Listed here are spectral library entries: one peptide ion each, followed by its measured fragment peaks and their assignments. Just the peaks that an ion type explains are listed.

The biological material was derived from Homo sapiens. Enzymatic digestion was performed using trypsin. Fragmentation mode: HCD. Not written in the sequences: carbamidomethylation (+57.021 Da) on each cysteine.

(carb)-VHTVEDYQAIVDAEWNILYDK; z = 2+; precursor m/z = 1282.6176
BEGIN PEAKS
ion 1677.871: 13 y14
ion 1613.766: 23 b14
ion 1550.818: 28 y13 M+1
ion 1549.809: 15 y13
ion 1478.769: 19 y12
ion 1413.681: 16 b12
ion 1365.670: 32 y11
ion 1266.620: 24 y10
ion 1211.601: 13 y20++
ion 1199.585: 27 b10
ion 1182.564: 14 b10-NH3
ion 1151.577: 31 y9
ion 1086.483: 51 b9
ion 1080.551: 23 y8
ion 1015.444: 38 b8
ion 1005.466: 8 b17-NH3++
ion 998.433: 9 b8-NH3
ion 951.498: 29 y7
ion 887.402: 22 b7
ion 765.414: 40 y6
ion 724.326: 35 b6
ion 651.372: 35 y5
ion 649.827: 16 b11++
ion 609.298: 35 b5
ion 600.294: 15 b10++
ion 538.287: 44 y4
ion 480.259: 24 b4
ion 467.225: 9 internal HTVE
ion 462.246: 64 b4-H2O
ion 430.174: 13 internal EWN
ion 425.203: 71 y3
ion 414.216: 12 internal WNI
ion 381.188: 84 b3
ion 363.178: 71 b3-H2O
ion 341.220: 12 internal NIL
ion 338.182: 44 internal HTV
ion 320.173: 17 internal HTV-H2O
ion 301.130: 17 internal WN
ion 286.141: 11 internal VDA
ion 280.140: 100 b2
ion 262.140: 43 y2
ion 239.114: 36 internal HT
ion 228.135: 13 internal NI
ion 159.092: 50 imm. W
ion 147.113: 20 y1
ion 136.076: 12 imm. Y
ion 129.103: 14 y1-H2O
END PEAKS
Confidence in the match: almost certain